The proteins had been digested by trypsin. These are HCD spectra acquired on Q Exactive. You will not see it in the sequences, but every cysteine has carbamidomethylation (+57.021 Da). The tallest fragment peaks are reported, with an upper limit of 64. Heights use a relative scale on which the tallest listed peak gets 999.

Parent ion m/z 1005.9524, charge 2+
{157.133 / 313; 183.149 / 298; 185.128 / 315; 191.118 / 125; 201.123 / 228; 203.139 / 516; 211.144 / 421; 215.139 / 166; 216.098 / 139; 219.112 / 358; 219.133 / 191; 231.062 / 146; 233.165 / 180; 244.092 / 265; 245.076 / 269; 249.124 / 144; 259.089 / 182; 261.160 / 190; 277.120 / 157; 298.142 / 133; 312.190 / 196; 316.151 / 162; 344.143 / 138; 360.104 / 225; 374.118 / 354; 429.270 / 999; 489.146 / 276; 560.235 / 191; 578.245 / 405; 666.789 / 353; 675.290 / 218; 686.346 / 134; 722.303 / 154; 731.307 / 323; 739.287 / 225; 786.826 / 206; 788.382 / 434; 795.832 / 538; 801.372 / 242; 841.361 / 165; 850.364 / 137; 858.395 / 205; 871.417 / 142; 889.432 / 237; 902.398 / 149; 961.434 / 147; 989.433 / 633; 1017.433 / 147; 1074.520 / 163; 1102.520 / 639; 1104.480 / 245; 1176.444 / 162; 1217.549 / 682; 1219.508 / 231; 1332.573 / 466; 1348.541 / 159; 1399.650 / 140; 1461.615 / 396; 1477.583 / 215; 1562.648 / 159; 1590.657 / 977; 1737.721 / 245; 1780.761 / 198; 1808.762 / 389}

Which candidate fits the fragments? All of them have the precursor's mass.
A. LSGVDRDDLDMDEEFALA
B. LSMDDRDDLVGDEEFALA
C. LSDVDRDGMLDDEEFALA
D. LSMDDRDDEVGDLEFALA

Answer: C
b and y ions that find a matching peak: 13 for A, 12 for B, 18 for C and 10 for D.

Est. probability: 99%
Peak labels: 1590.657 is b14, 1217.549 is b11, 1102.520 is b10, 989.433 is b9, 795.832 is b14++, 203.139 is y2, 1332.573 is b12, 1461.615 is b13, 1808.762 is b16, 219.112 is internal FA, 374.118 is internal DEE, 666.789 is b12++, 731.307 is b13++, 185.128 is y2-H2O, 489.146 is internal DDEE, 245.076 is internal DE, 1737.721 is b15, 801.372 is b7, 201.123 is b2, 360.104 is internal DDE, 786.826 is b14-H2O++, 858.395 is b8, 1780.761 is a16, 841.361 is b8-NH3, 1074.520 is a10, 316.151 is b3, 277.120 is internal EF, 722.303 is b13-H2O++, 961.434 is b17++, 231.062 is internal DD, 249.124 is internal EF-CO, 344.143 is internal LDD, 686.346 is b6, 298.142 is b3-H2O, 191.118 is internal FA-CO